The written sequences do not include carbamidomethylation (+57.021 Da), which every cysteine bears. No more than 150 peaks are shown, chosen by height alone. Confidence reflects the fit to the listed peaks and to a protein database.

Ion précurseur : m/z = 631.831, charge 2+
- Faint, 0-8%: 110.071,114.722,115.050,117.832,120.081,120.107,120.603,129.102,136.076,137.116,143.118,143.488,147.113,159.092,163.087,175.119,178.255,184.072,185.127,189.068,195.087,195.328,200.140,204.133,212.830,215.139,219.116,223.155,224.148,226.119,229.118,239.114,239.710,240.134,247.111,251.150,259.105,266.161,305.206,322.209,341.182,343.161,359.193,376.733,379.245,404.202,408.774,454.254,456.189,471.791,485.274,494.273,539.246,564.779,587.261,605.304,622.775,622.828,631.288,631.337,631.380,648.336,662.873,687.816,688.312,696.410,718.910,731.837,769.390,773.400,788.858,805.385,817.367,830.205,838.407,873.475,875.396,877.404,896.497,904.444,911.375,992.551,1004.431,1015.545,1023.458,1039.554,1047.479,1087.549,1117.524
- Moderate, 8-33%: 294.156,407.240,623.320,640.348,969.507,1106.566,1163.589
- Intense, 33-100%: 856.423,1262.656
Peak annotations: {"110.07": "imm. H", "129.10": "a2", "185.13": "y1", "195.09": "internal GH", "223.16": "internal HL-CO", "251.15": "internal HL", "266.16": "a3", "294.16": "b3", "379.25": "a4", "407.24": "b4", "494.27": "b5", "605.30": "b6-H2O", "622.83": "precursor-H2O++", "623.32": "b6", "640.35": "y5", "769.39": "y6", "838.41": "y7-H2O", "856.42": "y7", "969.51": "y8", "1106.57": "y9", "1163.59": "y10", "1262.66": "precursor"}
Sequence: VGHLSEPLMNR(+10.01) 99%
Mods: a heavy SILAC label on R11
Formula: C47[13C]6H89N13[15N]4O16S
Explained intensity: 75%
Backbone bonds with an ion: 7 of 10
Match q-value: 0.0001
Source protein: FAST kinase domain-containing protein 4 (TBRG4, Q969Z0)
Protein positions: 231-241
Organism: Homo sapiens
Precursor neutral mass: 1261.647 Da
Order taken from the database: P7-N10

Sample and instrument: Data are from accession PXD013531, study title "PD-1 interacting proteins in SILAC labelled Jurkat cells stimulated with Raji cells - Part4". The sample was taken from Homo sapiens. Experimental condition: strain: Jurkat T cells with heavy-labelled Raji B cells; material: PD-1-OST affinity-purified complexes from cell lysate; extract: Strep-Tactin affinity purification. The protease here was trypsin. Analysis was carried out on Orbitrap Fusion Lumos. The software merged each recognised isotope cluster into one peak at charge 1.